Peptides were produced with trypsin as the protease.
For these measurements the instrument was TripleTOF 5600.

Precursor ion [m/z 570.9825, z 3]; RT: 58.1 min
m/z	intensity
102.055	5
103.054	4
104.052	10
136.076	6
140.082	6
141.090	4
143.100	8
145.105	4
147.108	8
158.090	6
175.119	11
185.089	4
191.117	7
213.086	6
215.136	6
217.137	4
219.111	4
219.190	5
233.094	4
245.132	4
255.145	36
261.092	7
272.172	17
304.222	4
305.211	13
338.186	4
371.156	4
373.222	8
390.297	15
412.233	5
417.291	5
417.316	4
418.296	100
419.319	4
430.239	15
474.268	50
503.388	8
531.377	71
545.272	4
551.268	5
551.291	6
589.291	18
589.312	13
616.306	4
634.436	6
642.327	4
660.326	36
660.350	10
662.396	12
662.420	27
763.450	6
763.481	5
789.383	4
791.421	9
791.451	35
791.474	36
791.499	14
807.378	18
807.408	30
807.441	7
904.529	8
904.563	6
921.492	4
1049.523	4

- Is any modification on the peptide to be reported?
  Yes. Modification(s): an iTRAQ 8-plex tag on the N-terminus.

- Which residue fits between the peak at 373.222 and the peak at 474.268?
  A residue mass of 101.048, that of threonine (T), matches the observed gap of 101.046.

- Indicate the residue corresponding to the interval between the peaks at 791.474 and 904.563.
  Observed 113.089, residue mass 113.084, matched to leucine or isoleucine (L/I).

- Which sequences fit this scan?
  - [iTRAQ8plex]-IIMELFADTTPR [confident]

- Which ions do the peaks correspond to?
  m/z 102.055: immonium E
m/z 104.052: immonium M
m/z 158.090: y1-NH3
m/z 175.119: y1
m/z 191.117: int(FA-CO)
m/z 217.137: int(IM-CO)
m/z 219.111: int(FA)
m/z 233.094: int(ME-CO)
m/z 245.132: int(IM)
m/z 255.145: y2-NH3
m/z 261.092: int(ME)
m/z 272.172: y2
m/z 305.211: cleaved tag
m/z 373.222: y3
m/z 390.297: a1
m/z 418.296: b1
m/z 474.268: y4
m/z 503.388: a2
m/z 531.377: b2
m/z 589.291: y5
m/z 634.436: a3
m/z 642.327: y6-H2O
m/z 660.326: y6
m/z 662.420: b3
m/z 789.383: y7-H2O
m/z 791.474: b4
m/z 807.408: y7
m/z 904.563: b5
m/z 1049.523: y9

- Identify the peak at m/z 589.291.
  The signal at m/z 589.291 corresponds to y5, namely the last 5 residues (DTTPR), charge 1+.

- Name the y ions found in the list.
  y1, y2, y3, y4, y5, y6, y7 and y9.

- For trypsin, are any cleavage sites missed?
  No site was missed.

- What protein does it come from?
  Peptidyl-prolyl cis-trans isomerase (Ahy_B09g098848, A0A444XS96), residues 20 to 31; number of other genes with the same peptide: 2.